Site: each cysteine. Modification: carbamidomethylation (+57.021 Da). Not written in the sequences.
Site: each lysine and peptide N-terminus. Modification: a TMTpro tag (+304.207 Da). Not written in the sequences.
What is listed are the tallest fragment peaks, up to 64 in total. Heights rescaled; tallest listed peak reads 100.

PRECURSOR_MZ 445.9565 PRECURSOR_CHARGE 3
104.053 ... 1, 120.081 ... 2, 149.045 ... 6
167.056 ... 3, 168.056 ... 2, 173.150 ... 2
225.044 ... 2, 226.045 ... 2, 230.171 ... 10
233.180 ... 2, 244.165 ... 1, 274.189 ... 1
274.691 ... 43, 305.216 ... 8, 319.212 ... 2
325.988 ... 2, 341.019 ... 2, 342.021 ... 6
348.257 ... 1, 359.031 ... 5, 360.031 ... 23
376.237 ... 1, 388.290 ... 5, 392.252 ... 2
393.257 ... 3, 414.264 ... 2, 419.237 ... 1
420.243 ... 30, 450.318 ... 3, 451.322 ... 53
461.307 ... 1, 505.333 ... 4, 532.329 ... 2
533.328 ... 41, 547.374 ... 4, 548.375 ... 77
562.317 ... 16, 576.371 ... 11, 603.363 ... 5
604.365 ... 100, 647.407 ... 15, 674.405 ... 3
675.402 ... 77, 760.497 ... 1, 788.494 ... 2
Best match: DLAAIPK, toss-up; or DLAALPK, toss-up
The I/L forms fit the peaks equally well.
What each peak is (first sequence):
y2^2+ 274.69
cleaved tag 305.22
a1 392.25
b1 420.24
y1 451.32
a2 505.33
b2 533.33
y2 548.38
a3 576.37
b3 604.37
a4 647.41
b4 675.40
a5 760.50
b5 788.49

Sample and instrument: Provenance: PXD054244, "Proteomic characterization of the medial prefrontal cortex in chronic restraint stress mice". Organism: Mus musculus. The sample: material: medial prefrontal cortex. Protein digestion was performed with trypsin. Analysis was carried out on Orbitrap Fusion Lumos.